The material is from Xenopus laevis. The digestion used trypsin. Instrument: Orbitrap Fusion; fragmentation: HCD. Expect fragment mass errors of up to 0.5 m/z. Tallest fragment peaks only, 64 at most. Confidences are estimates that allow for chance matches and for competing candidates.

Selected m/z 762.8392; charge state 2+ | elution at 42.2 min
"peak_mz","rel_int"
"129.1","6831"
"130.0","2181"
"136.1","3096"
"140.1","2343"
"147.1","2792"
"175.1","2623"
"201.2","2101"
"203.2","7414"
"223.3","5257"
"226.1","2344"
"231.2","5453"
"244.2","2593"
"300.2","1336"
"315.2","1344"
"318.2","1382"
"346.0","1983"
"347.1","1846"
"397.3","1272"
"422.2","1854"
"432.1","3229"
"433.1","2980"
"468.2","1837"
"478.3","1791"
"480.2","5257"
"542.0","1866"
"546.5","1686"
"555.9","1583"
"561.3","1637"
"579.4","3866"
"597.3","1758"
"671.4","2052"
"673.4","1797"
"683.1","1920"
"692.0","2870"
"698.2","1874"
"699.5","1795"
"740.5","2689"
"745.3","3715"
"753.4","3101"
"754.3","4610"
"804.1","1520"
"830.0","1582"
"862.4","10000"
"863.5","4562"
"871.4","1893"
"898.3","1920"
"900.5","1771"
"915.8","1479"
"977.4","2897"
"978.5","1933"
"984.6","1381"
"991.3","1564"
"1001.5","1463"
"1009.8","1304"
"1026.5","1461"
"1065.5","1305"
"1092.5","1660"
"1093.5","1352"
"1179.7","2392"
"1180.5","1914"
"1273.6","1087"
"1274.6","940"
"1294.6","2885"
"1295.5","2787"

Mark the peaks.
y8 862.4, a2 203.2, y1-H2O 129.1, b2 231.2, y4 480.2, y8 iso1 863.5, y5 579.4, y8^2 432.1, parent-H2O^2 753.4, y9 977.4, y12 1294.6, y1 147.1, y12 iso1 1295.5, y11 1179.7, b3 346.0, y9 iso1 978.5, y11 iso1 1180.5, y10 1092.5, y5-H2O 561.3, a3 318.2, y10 iso1 1093.5

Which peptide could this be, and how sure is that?
TEDSDDPSVVGEFK - 99%